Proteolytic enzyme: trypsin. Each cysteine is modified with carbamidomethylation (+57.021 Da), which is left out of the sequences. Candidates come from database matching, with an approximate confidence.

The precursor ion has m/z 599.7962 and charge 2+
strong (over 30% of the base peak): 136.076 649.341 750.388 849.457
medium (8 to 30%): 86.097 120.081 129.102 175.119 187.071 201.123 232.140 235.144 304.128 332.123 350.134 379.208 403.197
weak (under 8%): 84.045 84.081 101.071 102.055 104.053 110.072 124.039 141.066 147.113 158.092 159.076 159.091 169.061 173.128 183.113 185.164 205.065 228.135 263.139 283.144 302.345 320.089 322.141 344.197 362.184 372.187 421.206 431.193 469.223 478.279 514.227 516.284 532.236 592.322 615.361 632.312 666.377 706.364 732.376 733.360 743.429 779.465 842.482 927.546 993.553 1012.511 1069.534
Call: EGYVTGNVFGR
How sure: confident, 99%
Molecular formula: C53H79N15O17
Share of listed intensity explained: 75%
Residues the ladder does not order: none
Peak identities: 84.045 (immonium E-H2O) | 102.055 (a1) | 120.081 (immonium F) | 136.076 (immonium Y) | 158.092 (y1-NH3) | 159.076 (a2) | 169.061 (b2-H2O) | 175.119 (y1) | 187.071 (b2) | 232.140 (y2) | 235.144 (internal YV-CO) | 263.139 (internal YV) | 322.141 (a3) | 332.123 (b3-H2O) | 350.134 (b3) | 362.184 (y3-NH3) | 372.187 (internal VTGN) | 379.208 (y3) | 421.206 (internal GYVT) | 431.193 (b4-H2O) | 478.279 (y4) | 532.236 (b5-H2O) | 592.322 (y5) | 632.312 (y6-NH3) | 649.341 (y6) | 732.376 (y7-H2O) | 733.360 (y7-NH3) | 750.388 (y7) | 849.457 (y8) | 1012.511 (y9) | 1069.534 (y10)
Probable co-eluting peptide: TVHMMPMQVQVQVNR (3+), giving 201.123 (b2) | 469.223 (b4) | 516.284 (y4) | 615.361 (y5) | 842.482 (y7)